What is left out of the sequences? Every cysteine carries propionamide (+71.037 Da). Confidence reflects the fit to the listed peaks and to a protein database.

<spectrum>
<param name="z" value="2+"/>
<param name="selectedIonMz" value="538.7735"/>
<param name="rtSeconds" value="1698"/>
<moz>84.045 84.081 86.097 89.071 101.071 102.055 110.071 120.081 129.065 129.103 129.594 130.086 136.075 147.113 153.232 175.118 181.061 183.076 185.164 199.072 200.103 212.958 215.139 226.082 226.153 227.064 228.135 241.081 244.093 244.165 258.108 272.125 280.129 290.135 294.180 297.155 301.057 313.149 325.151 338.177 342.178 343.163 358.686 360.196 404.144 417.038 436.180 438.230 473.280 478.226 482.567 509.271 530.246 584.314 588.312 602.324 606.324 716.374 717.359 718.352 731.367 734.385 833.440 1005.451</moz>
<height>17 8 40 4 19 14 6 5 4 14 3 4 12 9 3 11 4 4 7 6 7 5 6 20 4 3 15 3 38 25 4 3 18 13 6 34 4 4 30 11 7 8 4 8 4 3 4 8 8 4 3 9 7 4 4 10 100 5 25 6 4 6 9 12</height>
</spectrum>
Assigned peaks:
  147.113 y1 +K
  294.180 y2 +F
  438.230 y4 +GS
  509.271 y5 +A
  606.324 y6 +P
  734.385 y7 +Q
  833.440 y8 +V
  244.093 b2 +EN
  343.163 b3 +V
  129.103 y1-H2O
  130.086 y1-NH3
  588.312 y6-H2O
  716.374 y7-H2O
  717.359 y7-NH3
  358.686 y7-H2O²⁺
  226.082 b2-H2O
  227.064 b2-NH3
  325.151 b3-H2O
  102.055 a1
  129.065 AG internal
  228.135 VQ internal
  297.155 QPA internal
  313.149 PAGS internal
  342.178 NVQ internal
  84.045 Imm-E-H2O
  84.081 Imm-K-NH3
  101.071 Imm-Q
  120.081 Imm-F
Rank 1: ENVQPAGSFK
P(correct): 99%
Modifications: none | Formula: C47H73N13O16 | Calculated monoisotopic mass: 1075.5298 Da | Precursor error: +2.4 ppm | Cleavages seen: 7 of 9 | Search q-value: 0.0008 | Protein: L-serine deaminase (SDSL, A5PKH5) | Residues: 39-48 | Termini: one end was not made by the enzyme | Stretches of unproven order: E1-N2, G7-S8

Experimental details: The sample was taken from Bos taurus. Sample details: strain: German Holstein; material: kidney cortex and medulla; medium: total mixed ration, 15% crude protein. The protease used was trypsin. Instrument of acquisition: Q Exactive HF.